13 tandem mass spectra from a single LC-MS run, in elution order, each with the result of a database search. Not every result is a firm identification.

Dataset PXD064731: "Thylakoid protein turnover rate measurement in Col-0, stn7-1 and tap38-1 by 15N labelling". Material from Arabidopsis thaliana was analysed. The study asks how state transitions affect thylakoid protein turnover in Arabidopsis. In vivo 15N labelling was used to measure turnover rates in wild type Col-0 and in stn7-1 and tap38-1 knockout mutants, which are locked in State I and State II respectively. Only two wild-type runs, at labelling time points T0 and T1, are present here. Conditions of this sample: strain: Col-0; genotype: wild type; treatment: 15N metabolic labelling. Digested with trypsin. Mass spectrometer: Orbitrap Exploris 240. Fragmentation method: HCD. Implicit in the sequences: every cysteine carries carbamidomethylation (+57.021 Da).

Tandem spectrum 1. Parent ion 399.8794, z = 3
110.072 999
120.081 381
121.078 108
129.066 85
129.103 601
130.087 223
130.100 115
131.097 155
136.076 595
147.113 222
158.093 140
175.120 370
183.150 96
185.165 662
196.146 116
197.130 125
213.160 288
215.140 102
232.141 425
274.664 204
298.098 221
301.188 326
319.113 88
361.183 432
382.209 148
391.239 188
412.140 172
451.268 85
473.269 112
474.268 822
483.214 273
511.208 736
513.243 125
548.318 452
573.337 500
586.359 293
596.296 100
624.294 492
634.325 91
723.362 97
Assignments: H immonium at 110.072, y1-17 at 158.093, y1 at 175.120, internal-VI-28 at 185.165, internal-VI at 213.160, y2 at 232.141, b2 at 298.098, y3 at 361.183, b4 at 412.140, y4 at 474.268, a5 at 483.214, b5 at 511.208, y5 at 573.337, a6 at 596.296, b6 at 624.294, b7 at 723.362
Rank 1: HCGGVIVLEGR with an M+1 precursor (99%)

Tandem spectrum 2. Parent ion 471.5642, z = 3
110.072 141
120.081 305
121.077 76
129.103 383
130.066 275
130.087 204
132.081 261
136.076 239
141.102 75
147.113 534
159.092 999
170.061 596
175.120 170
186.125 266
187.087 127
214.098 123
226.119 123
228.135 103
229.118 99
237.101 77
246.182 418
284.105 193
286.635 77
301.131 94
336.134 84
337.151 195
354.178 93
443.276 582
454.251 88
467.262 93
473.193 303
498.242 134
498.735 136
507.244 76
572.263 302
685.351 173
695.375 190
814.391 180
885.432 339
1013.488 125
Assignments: nothing assigned
Rank 1: unidentified

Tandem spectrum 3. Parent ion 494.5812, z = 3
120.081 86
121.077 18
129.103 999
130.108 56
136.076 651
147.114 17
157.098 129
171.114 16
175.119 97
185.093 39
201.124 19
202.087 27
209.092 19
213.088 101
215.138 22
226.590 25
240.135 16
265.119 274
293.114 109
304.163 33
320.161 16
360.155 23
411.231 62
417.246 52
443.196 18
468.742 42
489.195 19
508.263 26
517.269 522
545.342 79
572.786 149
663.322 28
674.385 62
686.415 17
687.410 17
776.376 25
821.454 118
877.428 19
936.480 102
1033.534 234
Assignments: F immonium at 120.081, a2 at 129.103, a2 M+1 at 130.108, Y immonium at 136.076, b2 at 157.098, y1 at 175.119, internal-PD-28 at 185.093, internal-PD at 213.088, internal-YE-28 at 265.119, internal-YE at 293.114, y2 at 304.163, b3 at 320.161, internal-PDF at 360.155, y6^2+ at 411.231, y3 at 417.246, y7^2+ at 468.742, internal-EPDF at 489.195, y8-18^2+ at 508.263, y8^2+ at 517.269, y4 at 545.342, y9-18^2+ at 572.786, y10^2+ at 663.322, y5 at 674.385, y6 at 821.454, y7 at 936.480, y8 at 1033.534
Rank 1: GVYEPDFEKLER (99%)

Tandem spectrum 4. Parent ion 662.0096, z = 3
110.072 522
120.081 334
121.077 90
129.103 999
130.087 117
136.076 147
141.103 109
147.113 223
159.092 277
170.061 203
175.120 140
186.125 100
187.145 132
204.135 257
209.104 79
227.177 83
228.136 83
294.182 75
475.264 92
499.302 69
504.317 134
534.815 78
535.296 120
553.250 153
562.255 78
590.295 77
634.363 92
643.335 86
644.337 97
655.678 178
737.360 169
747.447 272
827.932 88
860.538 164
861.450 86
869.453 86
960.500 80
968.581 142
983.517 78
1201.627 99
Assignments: H immonium at 110.072, y1-18 at 129.103, y1-17 at 130.087, y1 at 147.113, y2-18 at 186.125, y2 at 204.135, y9^2+ at 499.302, y10^2+ at 534.815, y5 at 535.296, b10-18^2+ at 553.250, b10^2+ at 562.255, y6 at 634.363, p-18^3+ at 655.678, y7 at 747.447, y15^2+ at 827.932, y8 at 860.538
Rank 1: EAKENVEDAHILVMSLGK with an M+1 precursor (95%) / EAKEN[+0.9840]VEDAHILVMSLGK (5%)
The extra dalton could be deamidation or an isotope peak.

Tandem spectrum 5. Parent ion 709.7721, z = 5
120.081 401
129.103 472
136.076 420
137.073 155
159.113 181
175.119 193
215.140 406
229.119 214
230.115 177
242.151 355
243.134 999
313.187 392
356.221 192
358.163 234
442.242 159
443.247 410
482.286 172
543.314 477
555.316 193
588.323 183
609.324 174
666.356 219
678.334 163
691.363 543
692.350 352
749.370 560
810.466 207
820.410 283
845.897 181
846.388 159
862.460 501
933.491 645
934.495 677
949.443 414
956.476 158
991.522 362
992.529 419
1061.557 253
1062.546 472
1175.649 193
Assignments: Y immonium at 136.076, y1 at 175.119, y4 at 482.286, y8 at 810.466, y15^2+ at 845.897, b16-17^2+ at 862.460
Rank 1: LKDTVDVSALKPCVLTLTEEDYNEGTAVAHVR with an M+1 precursor (40%) / something unlisted (60%)

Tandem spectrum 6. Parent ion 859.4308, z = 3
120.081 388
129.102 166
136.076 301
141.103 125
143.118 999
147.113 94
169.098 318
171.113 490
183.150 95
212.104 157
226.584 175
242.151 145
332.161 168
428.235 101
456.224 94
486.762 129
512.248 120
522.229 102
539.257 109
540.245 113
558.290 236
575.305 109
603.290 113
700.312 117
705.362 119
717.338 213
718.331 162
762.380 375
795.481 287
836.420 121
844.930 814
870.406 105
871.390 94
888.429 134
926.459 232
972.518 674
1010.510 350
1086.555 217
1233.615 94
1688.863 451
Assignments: F immonium at 120.081, y1-18 at 129.102, Y immonium at 136.076, internal-PA-28 at 141.103, a2 at 143.118, y1 at 147.113, internal-PA at 169.098, b2 at 171.113, internal-NP at 212.104, b3 at 242.151, internal-PAY at 332.161, internal-PGGPF at 456.224, y9^2+ at 486.762, b7-18 at 539.257, b7-17 at 540.245, y5 at 558.290, y6 at 705.362, y7 at 762.380, y16-17^2+ at 836.420, y16^2+ at 844.930, b10-18 at 870.406, b10-17 at 871.390, b10 at 888.429, y17^2+ at 926.459, y9 at 972.518, y19^2+ at 1010.510, y10 at 1086.555, y11 at 1233.615, y16 at 1688.863
Rank 1: GLAGSGNPAYPGGPFFNPLGFGKD[-18.0106]EK (30%) / GLAGSGNPAYPGGPFFNPLGFGKDE[-18.0106]K (5%) / something unlisted (65%)
The peaks do not settle the modification site.

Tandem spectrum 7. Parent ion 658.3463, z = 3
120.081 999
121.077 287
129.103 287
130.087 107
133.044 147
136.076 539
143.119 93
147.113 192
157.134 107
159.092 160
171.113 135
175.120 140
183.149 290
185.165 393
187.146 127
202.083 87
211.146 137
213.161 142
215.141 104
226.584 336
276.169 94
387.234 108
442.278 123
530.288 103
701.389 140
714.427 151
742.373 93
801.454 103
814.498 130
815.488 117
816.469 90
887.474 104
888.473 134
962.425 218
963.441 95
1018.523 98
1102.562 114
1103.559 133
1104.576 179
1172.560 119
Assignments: F immonium at 120.081, y1-18 at 129.103, y1-17 at 130.087, Y immonium at 136.076, y1 at 147.113, b7 at 801.454, y8 at 962.425, y10 at 1172.560
Rank 1: PSKVEFLPLGFDEFYGK (60%) / something unlisted (40%)

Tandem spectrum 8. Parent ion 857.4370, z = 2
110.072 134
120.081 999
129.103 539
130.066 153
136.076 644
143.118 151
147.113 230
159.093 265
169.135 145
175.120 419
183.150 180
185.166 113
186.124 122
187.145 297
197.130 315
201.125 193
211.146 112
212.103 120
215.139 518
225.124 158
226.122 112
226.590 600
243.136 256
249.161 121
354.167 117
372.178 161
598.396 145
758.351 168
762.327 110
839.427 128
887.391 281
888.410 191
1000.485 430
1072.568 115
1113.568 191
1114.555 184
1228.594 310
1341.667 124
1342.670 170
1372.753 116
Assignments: Y immonium at 136.076, y1 at 175.120, a2 at 215.139, b2-18 at 225.124, b2 at 243.136, b3-18 at 354.167, b3 at 372.178, y5 at 758.351, y6 at 887.391, y7 at 1000.485, y8 at 1113.568, y9 at 1228.594, y10 at 1341.667, y10 M+1 at 1342.670
Rank 1: ELELDILEYYQER with an M+1 precursor (90%)

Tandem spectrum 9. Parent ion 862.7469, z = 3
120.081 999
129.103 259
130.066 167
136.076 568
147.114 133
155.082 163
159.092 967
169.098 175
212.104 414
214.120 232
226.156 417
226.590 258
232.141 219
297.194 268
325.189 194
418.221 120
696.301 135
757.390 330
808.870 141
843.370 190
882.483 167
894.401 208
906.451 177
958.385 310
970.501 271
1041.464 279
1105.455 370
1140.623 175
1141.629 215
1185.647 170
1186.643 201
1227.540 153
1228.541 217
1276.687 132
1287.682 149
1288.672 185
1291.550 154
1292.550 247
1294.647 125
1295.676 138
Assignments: F immonium at 120.081, Y immonium at 136.076, internal-PG at 155.082, W immonium at 159.092, internal-NP at 212.104, b2 at 214.120, internal-PK at 226.156, y2 at 232.141, internal-PGGL at 325.189, y3 at 418.221, y5 at 696.301, y6 at 843.370, y7-64 at 894.401, y7 at 958.385, b9 at 970.501, y8-64 at 1041.464, y8 at 1105.455, y9-64 at 1227.540, y9-64 M+1 at 1228.541, b13-18 at 1276.687, y9 at 1291.550, y9 M+1 at 1292.550
Rank 1: VNPKPDVGYPGGLWFDFMM[+15.9949]WGR with an M+1 precursor (45%) / VNPKPDVGYPGGLWFDFM[+15.9949]MWGR with an M+1 precursor (40%)
The peaks do not settle the modification site.

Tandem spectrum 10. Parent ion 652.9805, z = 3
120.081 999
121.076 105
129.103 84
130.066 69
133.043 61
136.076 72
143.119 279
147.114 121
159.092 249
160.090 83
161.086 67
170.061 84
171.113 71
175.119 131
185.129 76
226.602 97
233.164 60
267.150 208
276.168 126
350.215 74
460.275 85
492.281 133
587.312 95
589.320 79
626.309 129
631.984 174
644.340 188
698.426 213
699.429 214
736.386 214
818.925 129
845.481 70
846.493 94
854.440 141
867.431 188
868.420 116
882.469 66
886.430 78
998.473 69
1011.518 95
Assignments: F immonium at 120.081, y1-18 at 129.103, y2-17^2+ at 130.066, a2 at 143.119, y1 at 147.114, b2 at 171.113, internal-AL at 185.129, y4 at 460.275, y5 at 589.320, y6 at 736.386, y7 at 867.431, b9-18 at 868.420, b9 at 886.430, y8 at 998.473
Rank 1: GLTDELGAEAMMFEALEK with an M+2 precursor (90%)

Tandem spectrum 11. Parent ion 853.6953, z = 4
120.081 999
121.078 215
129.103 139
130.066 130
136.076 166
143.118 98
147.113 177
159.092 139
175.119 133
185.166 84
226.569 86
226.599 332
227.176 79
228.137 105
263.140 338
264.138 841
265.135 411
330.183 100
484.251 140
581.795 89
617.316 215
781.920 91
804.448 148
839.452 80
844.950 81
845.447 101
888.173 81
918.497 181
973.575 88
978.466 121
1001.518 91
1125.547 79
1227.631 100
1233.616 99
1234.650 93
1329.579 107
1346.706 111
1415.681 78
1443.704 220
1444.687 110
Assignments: F immonium at 120.081, y1-18 at 129.103, a2 at 143.118, y1 at 147.113, b11^2+ at 581.795, b12^2+ at 617.316, y7 at 804.448, b8-17 at 845.447, y8 at 918.497, b12 at 1233.616, b13 at 1346.706
Rank 1: LGLAEHIQDANAIFSLVLDEEDVNSIQEVTK with an M+1 precursor (60%) / something unlisted (40%)

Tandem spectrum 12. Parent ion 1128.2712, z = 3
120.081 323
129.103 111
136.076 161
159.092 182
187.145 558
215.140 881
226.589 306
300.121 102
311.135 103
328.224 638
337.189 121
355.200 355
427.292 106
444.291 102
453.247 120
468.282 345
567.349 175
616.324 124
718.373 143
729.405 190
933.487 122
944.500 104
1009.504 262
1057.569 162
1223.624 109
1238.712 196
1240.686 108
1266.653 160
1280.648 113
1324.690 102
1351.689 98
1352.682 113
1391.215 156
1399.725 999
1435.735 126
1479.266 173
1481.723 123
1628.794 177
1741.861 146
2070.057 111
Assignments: F immonium at 120.081, y1-18 at 129.103, Y immonium at 136.076, a2 at 187.145, b2 at 215.140, internal-TTD[-18.0106] at 300.121, b3 at 328.224, internal-VSAP at 355.200, b4 at 427.292, internal-PGLGQ at 453.247, b6-18 at 567.349, y7 at 718.373, y9 at 1009.504, y11 at 1223.624, y12 at 1352.682, y26-17^2+ at 1391.215, y26^2+ at 1399.725, y13 at 1481.723, y14 at 1628.794, y15 at 1741.861, y19 at 2070.057
Rank 1: TLLVSAPGLGQYISGAILFEETLYQSTTD[-18.0106]GKK (20%) / TLLVSAPGLGQYISGAILFEETLYQSTT[-18.0106]DGKK (5%) / TLLVSAPGLGQYISGAILFEETLYQST[-18.0106]TDGKK (5%) / something unlisted (70%)
The peaks do not settle the modification site.

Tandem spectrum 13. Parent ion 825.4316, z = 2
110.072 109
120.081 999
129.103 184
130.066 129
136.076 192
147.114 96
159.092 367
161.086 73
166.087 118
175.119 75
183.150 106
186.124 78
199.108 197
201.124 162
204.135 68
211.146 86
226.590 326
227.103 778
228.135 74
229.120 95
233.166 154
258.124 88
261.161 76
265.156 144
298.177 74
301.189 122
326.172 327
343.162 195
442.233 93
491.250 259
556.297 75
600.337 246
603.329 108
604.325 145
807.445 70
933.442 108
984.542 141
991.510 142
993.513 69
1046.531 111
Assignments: F immonium at 120.081, W immonium at 159.092, y1 at 166.087, internal-GVA at 228.135, b2 at 258.124, y2 at 265.156, internal-PEV at 326.172, y4 at 491.250, b9 at 933.442, b10 at 1046.531
Rank 1: WAMLGVAGM[+15.9949]LLPEVF (40%) / WAM[+15.9949]LGVAGMLLPEVF (40%) / something unlisted (20%)
The peaks do not settle the modification site.